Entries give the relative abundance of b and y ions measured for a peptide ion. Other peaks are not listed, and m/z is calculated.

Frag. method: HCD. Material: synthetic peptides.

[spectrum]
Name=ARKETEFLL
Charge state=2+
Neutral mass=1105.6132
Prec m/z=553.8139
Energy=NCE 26
mass, Abund [%], label
132.102, 4, y1
228.146, 2, b2
245.186, 17, y2
356.240, 1, b3
358.190, 2, b6^2+
392.254, 2, y3
431.725, 24, b7^2+
485.283, 3, b4
488.267, 100, b8^2+
586.331, 3, b5
715.373, 14, b6
862.442, 27, b7
975.526, 9, b8

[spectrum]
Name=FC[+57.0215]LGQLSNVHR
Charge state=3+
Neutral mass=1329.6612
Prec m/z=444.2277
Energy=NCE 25
mass, Abund [%], label
156.593, 2, y2^2+
175.119, 18, y1
206.127, 2, y3^2+
263.148, 4, y4^2+
306.664, 10, y5^2+
308.106, 59, b2
312.178, 26, y2
363.206, 9, y6^2+
411.246, 15, y3
421.190, 8, b3
427.236, 6, y7^2+
455.746, 60, y8^2+
478.212, 4, b4
512.288, 100, y9^2+
525.289, 37, y4
592.304, 46, y10^2+
606.270, 18, b5
612.321, 67, y5
719.354, 5, b6
725.405, 31, y6
853.464, 4, y7
910.485, 15, y8

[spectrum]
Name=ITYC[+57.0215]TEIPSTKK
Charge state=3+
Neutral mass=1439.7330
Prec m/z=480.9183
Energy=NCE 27
mass, Abund [%], label
147.113, 6, y1
215.139, 14, b2
275.208, 3, y2
280.674, 39, y5^2+
337.216, 3, y6^2+
376.255, 2, y3
378.202, 1, b3
452.261, 2, y8^2+
463.287, 7, y4
532.276, 19, y9^2+
538.233, 2, b4
560.340, 100, y5
613.808, 37, y10^2+
639.281, 2, b5
664.332, 49, y11^2+
673.424, 8, y6
768.323, 13, b6
802.467, 6, y7
881.407, 1, b7
903.515, 17, y8
1063.545, 10, y9

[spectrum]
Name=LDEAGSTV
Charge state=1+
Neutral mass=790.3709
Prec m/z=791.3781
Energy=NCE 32
mass, Abund [%], label
118.086, 2, y1
219.134, 33, y2
229.118, 100, b2
306.166, 6, y3
358.161, 87, b3
429.198, 27, b4
434.225, 10, y5
486.219, 19, b5
563.267, 5, y6
573.251, 12, b6
674.299, 6, b7

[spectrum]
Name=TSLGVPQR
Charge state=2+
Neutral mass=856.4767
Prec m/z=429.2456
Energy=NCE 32
mass, Abund [%], label
175.119, 13, y1
189.087, 23, b2
250.153, 1, y4^2+
303.178, 2, y2
359.193, 6, b4
400.230, 78, y3
499.299, 11, y4
556.320, 100, y5
669.404, 53, y6
756.436, 11, y7

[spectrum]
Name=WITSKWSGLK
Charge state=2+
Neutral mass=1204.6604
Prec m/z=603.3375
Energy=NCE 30
mass, Abund [%], label
147.113, 13, y1
260.197, 2, y2
300.171, 18, b2
317.218, 4, y3
401.218, 4, b3
404.250, 6, y4
453.756, 14, y8^2+
510.298, 10, y9^2+
590.330, 16, y5
616.345, 1, b5
718.425, 6, y6
805.457, 17, y7
906.504, 100, y8
946.478, 3, b8
1019.588, 14, y9
1059.562, 5, b9

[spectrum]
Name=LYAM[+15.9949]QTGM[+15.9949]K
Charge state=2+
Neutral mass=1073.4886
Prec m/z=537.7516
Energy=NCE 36
mass, Abund [%], label
147.113, 16, y1
277.155, 75, b2
294.148, 14, y2
348.192, 23, b3
351.170, 36, y3
364.159, 11, y6^2+
399.678, 7, y7^2+
452.217, 43, y4
481.210, 11, y8^2+
580.276, 36, y5
727.311, 39, y6
798.348, 100, y7
961.412, 23, y8

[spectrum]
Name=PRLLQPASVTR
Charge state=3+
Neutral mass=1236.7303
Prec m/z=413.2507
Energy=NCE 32
mass, Abund [%], label
175.119, 18, y1
184.126, 2, b3^2+
240.668, 7, b4^2+
254.161, 21, b2
276.167, 10, y2
304.698, 24, b5^2+
315.682, 19, y6^2+
353.224, 8, b6^2+
367.245, 20, b3
375.235, 13, y3
432.259, 2, b8^2+
462.267, 100, y4
480.329, 59, b4
533.304, 45, y5
608.388, 66, b5
630.357, 90, y6

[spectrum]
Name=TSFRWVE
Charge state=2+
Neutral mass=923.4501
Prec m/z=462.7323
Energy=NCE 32
mass, Abund [%], label
148.060, 44, y1
189.087, 22, b2
247.129, 6, y2
339.672, 3, b5^2+
433.208, 1, y3
492.257, 36, b4
589.309, 24, y4
678.336, 35, b5
736.378, 100, y5
777.404, 18, b6
823.410, 66, y6

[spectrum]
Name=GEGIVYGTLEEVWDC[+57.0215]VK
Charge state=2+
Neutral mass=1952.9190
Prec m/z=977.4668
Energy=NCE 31
mass, Abund [%], label
147.113, 11, y1
187.071, 28, b2
244.093, 88, b3
246.181, 6, y2
357.177, 73, b4
406.212, 36, y3
456.245, 27, b5
521.239, 53, y4
619.309, 10, b6
676.330, 4, b7
707.318, 83, y5
749.848, 5, y12^2+
777.378, 5, b8
806.387, 35, y6
935.429, 33, y7
1019.504, 2, b10
1064.472, 48, y8
1148.547, 2, b11
1177.556, 30, y9
1278.604, 25, y10
1335.625, 100, y11
1498.688, 71, y12
1597.757, 22, y13

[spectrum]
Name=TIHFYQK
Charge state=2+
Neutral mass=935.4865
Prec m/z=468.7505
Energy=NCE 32
mass, Abund [%], label
147.113, 22, y1
215.139, 9, b2
275.171, 11, y2
352.198, 36, b3
361.685, 100, y5^2+
418.227, 8, y6^2+
438.235, 34, y3
499.266, 16, b4
585.303, 44, y4
662.330, 8, b5
722.362, 63, y5
790.388, 2, b6

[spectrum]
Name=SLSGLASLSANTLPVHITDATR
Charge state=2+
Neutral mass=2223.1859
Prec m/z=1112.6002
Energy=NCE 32
mass, Abund [%], label
175.119, 8, y1
201.123, 9, b2
276.167, 3, y2
288.155, 3, b3
345.177, 10, b4
347.204, 28, y3
458.261, 8, b5
462.231, 6, y4
529.298, 10, b6
563.278, 27, y5
616.330, 8, b7
669.362, 4, y12^2+
676.362, 14, y6
704.881, 1, y13^2+
729.414, 3, b8
748.397, 3, y14^2+
804.939, 1, y15^2+
813.421, 25, y7
816.446, 3, b9
848.455, 4, y16^2+
883.973, 5, y17^2+
912.490, 4, y8
940.515, 1, y18^2+
969.026, 2, y19^2+
1009.543, 100, y9
1012.542, 7, y20^2+
1102.574, 3, b12
1122.627, 19, y10
1223.674, 14, y11
1337.717, 21, y12
1408.754, 19, y13
1495.786, 35, y14
1548.838, 3, b16
1608.870, 10, y15
1661.922, 3, b17
1695.902, 14, y16
1766.940, 9, y17
1877.997, 2, b19

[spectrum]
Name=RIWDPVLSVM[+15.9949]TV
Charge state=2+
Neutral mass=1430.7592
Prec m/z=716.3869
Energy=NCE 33
mass, Abund [%], label
118.086, 4, y1
219.134, 32, y2
270.192, 3, b2
366.169, 18, y3
384.214, 9, b6^2+
440.756, 5, b7^2+
456.272, 5, b3
465.238, 2, y4
484.272, 8, b8^2+
552.270, 1, y5
571.299, 100, b4
607.324, 1, b10^2+
668.352, 17, b5
767.420, 54, b6
880.504, 50, b7
967.536, 41, b8
1066.604, 45, b9
1213.640, 17, b10